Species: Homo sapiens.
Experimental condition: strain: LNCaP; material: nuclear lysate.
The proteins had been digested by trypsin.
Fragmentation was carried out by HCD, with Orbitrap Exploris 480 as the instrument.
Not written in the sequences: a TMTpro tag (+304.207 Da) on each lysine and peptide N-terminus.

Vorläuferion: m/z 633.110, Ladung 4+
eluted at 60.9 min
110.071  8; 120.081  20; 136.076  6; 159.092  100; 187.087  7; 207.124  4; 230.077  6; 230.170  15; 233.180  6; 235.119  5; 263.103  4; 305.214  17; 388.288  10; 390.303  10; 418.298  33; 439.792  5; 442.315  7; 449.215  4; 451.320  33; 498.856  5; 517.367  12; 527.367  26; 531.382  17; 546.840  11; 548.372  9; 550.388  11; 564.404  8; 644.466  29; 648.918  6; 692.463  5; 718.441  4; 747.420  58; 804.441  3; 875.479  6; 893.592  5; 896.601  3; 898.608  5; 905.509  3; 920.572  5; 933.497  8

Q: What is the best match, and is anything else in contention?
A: IVDDWANDGWGLKK
Probability: 99%

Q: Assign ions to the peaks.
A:
159.092 W immonium
747.420 b4
451.320 y1
418.298 b1
527.367 y4 2+
305.214 intact tag
517.367 b2
390.303 a1
933.497 b5
442.315 y2 2+
648.918 y6 2+
230.077 internal ND
498.856 y3 2+
905.509 a5

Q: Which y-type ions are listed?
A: y1, y2, y3, y4 and y6.